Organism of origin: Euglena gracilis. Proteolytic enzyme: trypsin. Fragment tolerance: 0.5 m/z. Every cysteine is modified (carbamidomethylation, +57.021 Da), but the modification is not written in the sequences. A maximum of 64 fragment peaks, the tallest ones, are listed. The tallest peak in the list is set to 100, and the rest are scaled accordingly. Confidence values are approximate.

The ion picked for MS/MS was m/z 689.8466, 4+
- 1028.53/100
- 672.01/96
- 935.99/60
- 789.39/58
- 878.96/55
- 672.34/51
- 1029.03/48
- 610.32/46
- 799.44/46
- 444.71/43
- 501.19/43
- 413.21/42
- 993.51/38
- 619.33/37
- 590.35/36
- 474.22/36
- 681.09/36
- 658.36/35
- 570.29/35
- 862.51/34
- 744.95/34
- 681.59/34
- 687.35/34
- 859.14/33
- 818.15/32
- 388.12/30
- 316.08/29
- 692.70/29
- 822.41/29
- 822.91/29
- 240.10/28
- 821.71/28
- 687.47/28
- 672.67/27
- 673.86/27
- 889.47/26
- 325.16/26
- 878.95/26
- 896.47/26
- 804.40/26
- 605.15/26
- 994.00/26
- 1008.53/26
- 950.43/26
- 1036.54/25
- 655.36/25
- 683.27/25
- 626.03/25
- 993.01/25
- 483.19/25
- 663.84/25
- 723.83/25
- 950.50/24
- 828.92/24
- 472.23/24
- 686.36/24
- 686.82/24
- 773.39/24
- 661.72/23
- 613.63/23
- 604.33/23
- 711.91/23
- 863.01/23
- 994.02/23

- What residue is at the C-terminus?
  Arginine, symbol R.

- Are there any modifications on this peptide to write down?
  Yep: oxidation on M22.

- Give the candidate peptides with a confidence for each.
  1. SDANLAEADIIVVNGHEIKCIM(ox)ATR (very strong)

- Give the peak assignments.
  m/z 1028.53: y(18)++
m/z 935.99: y(16)++
m/z 878.96: y(15)++
m/z 501.19: b(5)
m/z 993.51: y(17)++
m/z 388.12: b(4)
m/z 822.41: y(14)++
m/z 804.40: b(22)+++
m/z 1008.53: y(8)
m/z 683.27: b(7)-H2O
m/z 483.19: b(5)-H2O
m/z 686.36: y(18)+++
m/z 773.39: y(13)++